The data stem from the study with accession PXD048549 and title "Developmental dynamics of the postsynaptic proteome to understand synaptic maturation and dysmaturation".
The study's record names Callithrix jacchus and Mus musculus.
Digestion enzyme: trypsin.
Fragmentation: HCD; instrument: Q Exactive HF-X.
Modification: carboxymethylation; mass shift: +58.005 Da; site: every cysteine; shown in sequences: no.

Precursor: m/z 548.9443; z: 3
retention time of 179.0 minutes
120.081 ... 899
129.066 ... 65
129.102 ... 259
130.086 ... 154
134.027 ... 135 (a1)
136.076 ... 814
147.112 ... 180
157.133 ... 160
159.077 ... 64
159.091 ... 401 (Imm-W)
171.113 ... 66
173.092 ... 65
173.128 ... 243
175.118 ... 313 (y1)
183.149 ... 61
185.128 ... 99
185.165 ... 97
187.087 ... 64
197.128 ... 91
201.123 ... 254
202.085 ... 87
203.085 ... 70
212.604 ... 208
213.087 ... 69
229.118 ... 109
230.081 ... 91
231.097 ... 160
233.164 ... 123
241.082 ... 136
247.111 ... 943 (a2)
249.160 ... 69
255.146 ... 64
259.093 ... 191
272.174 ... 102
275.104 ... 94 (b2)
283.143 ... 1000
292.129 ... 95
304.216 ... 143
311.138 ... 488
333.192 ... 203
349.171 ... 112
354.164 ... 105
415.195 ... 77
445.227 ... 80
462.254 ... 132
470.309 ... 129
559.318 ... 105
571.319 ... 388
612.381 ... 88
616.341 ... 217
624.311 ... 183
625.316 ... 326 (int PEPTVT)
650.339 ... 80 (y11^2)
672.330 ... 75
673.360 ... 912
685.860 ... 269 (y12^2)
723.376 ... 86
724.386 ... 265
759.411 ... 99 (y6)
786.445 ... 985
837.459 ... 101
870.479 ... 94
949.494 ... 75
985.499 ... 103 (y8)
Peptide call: CIATGRPEPTVTWR, probability 0.75
Neutral mass: 1643.811 Da